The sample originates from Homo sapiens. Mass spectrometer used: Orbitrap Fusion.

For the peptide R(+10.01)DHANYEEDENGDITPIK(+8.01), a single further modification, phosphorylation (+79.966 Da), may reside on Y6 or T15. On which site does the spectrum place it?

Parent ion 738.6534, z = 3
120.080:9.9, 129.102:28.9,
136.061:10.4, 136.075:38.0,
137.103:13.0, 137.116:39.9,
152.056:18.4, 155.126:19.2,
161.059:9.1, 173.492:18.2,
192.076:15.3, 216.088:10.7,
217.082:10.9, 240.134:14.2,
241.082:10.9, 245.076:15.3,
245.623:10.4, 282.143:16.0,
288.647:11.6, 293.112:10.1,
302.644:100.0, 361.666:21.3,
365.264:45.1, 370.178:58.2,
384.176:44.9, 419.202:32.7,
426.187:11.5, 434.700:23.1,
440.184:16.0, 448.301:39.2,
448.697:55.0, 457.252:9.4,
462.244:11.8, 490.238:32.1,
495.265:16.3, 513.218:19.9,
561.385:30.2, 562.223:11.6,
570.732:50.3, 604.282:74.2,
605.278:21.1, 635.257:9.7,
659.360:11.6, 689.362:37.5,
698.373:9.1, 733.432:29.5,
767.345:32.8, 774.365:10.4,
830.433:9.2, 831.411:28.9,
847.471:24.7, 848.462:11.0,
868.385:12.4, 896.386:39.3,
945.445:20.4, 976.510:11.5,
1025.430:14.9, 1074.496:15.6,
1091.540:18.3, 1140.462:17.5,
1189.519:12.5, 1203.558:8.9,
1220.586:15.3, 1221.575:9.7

Modified at T15: R(+10.01)DHANYEEDENGDIT(+79.97)PIK(+8.01). Supporting ion data: b_6++ at 384.176, b_7++ at 448.697 and b_9++ at 570.732. Fit: T15, not Y6.

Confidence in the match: very high
Fragment assignments:
136.075	immonium Y
137.116	y_1-H2O
155.126	y_1
217.082	int ED-CO
245.076	int ED
245.623	b_4++
282.143	b_2
293.112	int YE
302.644	b_5++
365.264	y_3
384.176	b_6++
419.202	b_3
440.184	b_7-NH3++
448.301	y_4-H3PO4
448.697	b_7++
462.244	a_4
490.238	b_4
513.218	b_8++
561.385	y_5-H3PO4
562.223	b_9-NH3++
570.732	b_9++
604.282	b_5
605.278	b_5 M+1
635.257	b_10++
659.360	y_5
733.432	y_7-H3PO4
767.345	b_6
831.411	y_7
847.471	y_8-H3PO4
848.462	y_8-H3PO4 M+1
868.385	a_7
896.386	b_7
945.445	y_8
976.510	y_9-H3PO4
1025.430	b_8
1074.496	y_9
1091.540	y_10-H3PO4
1140.462	b_9
1189.519	y_10
1220.586	y_11-H3PO4
1221.575	y_11-H3PO4 M+1